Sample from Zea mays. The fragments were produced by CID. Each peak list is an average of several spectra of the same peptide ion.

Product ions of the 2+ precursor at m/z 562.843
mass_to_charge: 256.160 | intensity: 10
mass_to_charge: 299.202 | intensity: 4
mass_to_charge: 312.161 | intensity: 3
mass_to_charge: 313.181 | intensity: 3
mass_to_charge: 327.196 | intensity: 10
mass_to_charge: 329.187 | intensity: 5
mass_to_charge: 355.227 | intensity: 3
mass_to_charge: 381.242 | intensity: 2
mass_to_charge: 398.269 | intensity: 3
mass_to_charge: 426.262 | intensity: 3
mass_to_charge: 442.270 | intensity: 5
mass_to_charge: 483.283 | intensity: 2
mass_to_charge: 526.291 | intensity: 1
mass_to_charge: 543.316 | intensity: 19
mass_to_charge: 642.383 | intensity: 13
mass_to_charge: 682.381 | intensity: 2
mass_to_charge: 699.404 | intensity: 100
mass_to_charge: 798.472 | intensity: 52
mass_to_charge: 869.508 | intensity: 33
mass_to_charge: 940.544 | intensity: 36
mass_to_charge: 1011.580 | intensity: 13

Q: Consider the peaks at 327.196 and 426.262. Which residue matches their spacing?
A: Between the peaks lies a gap of 99.066, matching valine (V), for which the residue mass is 99.068.

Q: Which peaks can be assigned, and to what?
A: 256.160 [b3], 299.202 [a4], 312.161 [y3-NH3], 313.181 [y6-NH3++], 327.196 [b4], 329.187 [y3], 398.269 [a5], 426.262 [b5], 442.270 [y4], 483.283 [b6], 526.291 [y5-NH3], 543.316 [y5], 642.383 [y6], 682.381 [y7-NH3], 699.404 [y7], 798.472 [y8], 869.508 [y9], 940.544 [y10], 1011.580 [y11]

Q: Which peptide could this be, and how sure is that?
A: LAAAVGVTLGPR (confident)

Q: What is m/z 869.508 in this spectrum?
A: m/z 869.508 corresponds to y9, i.e. the last 9 residues (AVGVTLGPR), charge 1+.